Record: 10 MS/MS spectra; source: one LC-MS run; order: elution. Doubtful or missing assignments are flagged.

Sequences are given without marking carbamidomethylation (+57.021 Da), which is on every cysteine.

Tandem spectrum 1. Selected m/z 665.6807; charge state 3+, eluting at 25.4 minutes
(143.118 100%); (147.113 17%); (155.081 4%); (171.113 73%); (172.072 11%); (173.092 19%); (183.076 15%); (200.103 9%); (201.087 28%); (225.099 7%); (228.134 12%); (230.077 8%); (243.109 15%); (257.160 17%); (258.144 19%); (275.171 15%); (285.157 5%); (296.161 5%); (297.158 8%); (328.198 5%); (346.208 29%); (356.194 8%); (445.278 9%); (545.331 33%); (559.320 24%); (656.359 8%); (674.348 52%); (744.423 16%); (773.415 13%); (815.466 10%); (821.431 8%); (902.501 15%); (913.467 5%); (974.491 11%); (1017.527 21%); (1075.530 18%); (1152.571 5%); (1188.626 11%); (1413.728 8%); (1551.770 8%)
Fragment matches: 147.113: y1 | 275.171: y2 | 346.208: y3 | 445.278: y4 | 559.320: y5 | 171.113: b2 | 228.134: b3 | 257.160: y2-H2O | 258.144: y2-NH3 | 328.198: y3-H2O | 143.118: a2 | 172.072: internal-GN | 200.103: internal-AQ | 225.099: internal-SH | 243.109: internal-AGN | 285.157: internal-GNL | 356.194: internal-NLQ
Peptide call: VAGNLQSHLTSNVNNVAQK selected as M+1
Probability correct: 90%
Molecular formula: C83H140N28O29
Matched intensity: 53%
Observed mass: 1994.020 Da (M+1 peak)
Probable second peptide in the scan: EALDSAAQPSTLK [z=2] - 201.087: b2 | 545.331: y5 | 744.423: y7 | 815.466: y8 | 1017.527: y10

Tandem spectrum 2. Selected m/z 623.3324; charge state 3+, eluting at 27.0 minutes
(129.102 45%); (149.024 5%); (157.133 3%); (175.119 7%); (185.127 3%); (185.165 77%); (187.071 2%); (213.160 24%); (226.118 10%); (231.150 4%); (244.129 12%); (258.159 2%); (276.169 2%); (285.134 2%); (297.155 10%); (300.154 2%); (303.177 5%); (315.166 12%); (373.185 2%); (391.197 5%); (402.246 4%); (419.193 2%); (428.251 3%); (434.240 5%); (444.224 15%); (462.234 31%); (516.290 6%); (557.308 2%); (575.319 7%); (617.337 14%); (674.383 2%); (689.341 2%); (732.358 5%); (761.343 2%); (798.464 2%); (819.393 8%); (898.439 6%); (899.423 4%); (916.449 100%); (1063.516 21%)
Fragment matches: 175.119: y1 | 444.224: y4 | 315.166: y6++ | 1063.516: y9 | 185.127: b2 | 157.133: a2 | 617.337: precursor-H2O+++
Peptide call: IAYSITRRYDGKPDGR
Probability correct: 35%
Observed mass: 1866.975 Da

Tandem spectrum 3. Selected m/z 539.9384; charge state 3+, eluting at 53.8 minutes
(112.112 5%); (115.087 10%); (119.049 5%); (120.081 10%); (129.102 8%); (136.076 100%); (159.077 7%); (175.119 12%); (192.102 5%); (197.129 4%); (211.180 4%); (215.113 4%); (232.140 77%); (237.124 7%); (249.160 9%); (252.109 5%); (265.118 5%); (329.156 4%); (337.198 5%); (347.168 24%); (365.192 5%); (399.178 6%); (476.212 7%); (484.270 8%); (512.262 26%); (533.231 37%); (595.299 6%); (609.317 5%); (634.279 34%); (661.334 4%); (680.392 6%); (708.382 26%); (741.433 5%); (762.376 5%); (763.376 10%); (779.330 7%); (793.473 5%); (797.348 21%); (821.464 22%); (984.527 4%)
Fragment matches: no ion series assigned
Peptide call: no confident match
Observed mass: 1616.793 Da

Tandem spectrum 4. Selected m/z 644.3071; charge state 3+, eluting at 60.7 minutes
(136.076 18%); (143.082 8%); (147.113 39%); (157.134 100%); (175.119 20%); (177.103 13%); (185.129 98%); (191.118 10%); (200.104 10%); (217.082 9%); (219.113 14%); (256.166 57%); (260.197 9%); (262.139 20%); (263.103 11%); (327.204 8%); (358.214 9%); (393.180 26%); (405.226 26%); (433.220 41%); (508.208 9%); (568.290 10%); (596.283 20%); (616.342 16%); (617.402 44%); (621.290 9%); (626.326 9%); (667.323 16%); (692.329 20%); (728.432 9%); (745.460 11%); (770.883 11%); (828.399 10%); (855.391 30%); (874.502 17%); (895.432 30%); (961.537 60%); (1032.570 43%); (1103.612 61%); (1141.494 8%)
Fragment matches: 175.119: y1 | 770.883: y13++ | 828.399: y14++
Peptide call: AGFDTETFATTLSERER
Probability correct: 60%
Observed mass: 1929.899 Da
Probable second peptide in the scan: ALAASEQPFLLK [z=2] - 147.113: y1 | 185.129: b2 | 256.166: b3 | 260.197: y2 | 327.204: b4 | 617.402: y5 | 745.460: y6 | 874.502: y7 | 961.537: y8 | 1032.570: y9 | 1103.612: y10

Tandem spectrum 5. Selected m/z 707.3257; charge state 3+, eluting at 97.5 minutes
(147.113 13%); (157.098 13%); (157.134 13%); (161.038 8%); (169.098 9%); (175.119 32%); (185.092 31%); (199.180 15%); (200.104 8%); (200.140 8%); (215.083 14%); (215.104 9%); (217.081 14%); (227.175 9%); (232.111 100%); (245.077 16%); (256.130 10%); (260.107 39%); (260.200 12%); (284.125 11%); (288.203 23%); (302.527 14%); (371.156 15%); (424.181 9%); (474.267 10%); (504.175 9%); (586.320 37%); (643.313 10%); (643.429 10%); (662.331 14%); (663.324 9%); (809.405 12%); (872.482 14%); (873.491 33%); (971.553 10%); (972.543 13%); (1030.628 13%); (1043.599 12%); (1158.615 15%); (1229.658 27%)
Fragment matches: no ion series assigned
Peptide call: unassigned
Observed mass: 2118.955 Da

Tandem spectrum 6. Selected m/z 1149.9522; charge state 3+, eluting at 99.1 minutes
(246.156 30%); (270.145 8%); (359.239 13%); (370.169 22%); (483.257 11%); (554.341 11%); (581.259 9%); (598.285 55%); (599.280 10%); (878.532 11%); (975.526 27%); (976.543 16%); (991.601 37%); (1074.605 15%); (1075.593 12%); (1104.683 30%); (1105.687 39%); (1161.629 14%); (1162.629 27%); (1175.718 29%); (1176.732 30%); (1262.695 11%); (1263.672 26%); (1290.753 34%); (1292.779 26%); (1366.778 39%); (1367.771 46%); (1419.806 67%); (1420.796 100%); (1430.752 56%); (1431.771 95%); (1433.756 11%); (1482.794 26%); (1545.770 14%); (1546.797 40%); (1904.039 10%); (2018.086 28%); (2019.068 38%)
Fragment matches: no ion series assigned
Peptide call: unknown
Observed mass: 3446.835 Da

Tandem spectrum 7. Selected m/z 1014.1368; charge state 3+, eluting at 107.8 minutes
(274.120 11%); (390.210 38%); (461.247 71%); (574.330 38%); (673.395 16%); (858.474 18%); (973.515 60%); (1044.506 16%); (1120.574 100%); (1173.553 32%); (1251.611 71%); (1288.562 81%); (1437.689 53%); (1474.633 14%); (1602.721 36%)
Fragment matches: no ion series assigned
Peptide call: none found
Observed mass: 3039.389 Da
Seems to contain ions of: GTDRIEDASVEDWQWMFDANVLASQR [z=3] - 390.210: y3 | 461.247: y4 | 574.330: y5 | 673.395: y6 | 858.474: y8 | 1120.574: y10 | 1251.611: y11 | 1288.562: b12 | 1437.689: y12

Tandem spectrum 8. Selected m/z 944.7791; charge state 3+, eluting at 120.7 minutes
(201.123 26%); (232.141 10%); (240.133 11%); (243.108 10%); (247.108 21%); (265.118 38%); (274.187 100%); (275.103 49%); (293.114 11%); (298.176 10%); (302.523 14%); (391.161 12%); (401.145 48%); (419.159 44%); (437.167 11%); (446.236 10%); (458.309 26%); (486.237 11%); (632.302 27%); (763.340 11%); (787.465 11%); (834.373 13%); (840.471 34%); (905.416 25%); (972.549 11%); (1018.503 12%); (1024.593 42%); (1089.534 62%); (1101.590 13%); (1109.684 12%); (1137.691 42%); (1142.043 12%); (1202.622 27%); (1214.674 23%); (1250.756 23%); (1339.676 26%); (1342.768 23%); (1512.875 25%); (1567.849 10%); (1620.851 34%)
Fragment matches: no ion series assigned
Peptide call: no peptide assigned
Observed mass: 2831.315 Da

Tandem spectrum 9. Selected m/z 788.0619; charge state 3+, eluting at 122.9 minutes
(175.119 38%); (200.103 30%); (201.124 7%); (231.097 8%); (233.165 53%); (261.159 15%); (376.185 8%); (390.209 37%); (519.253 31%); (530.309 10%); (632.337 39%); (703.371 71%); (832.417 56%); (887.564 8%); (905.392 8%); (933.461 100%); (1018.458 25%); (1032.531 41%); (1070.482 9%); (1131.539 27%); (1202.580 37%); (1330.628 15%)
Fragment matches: no ion series assigned
Peptide call: none found
Observed mass: 2361.164 Da

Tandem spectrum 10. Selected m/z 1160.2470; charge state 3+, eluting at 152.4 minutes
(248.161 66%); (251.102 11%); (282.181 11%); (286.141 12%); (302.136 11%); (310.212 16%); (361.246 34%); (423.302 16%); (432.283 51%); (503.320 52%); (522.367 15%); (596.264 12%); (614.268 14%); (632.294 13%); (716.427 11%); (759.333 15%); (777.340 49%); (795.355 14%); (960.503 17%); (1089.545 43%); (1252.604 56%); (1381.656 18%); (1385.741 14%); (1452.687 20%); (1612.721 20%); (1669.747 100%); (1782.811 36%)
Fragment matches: no ion series assigned
Peptide call: none found
Observed mass: 3477.719 Da

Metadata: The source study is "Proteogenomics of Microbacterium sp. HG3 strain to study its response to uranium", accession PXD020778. Species of origin: Microbacterium sp. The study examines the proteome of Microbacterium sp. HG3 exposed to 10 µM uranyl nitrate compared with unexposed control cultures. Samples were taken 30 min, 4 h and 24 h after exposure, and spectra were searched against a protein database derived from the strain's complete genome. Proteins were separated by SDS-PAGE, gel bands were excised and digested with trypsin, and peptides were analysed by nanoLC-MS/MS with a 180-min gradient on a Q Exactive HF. The sample: strain: HG3. Proteolysis: trypsin. Instrument: Q Exactive HF.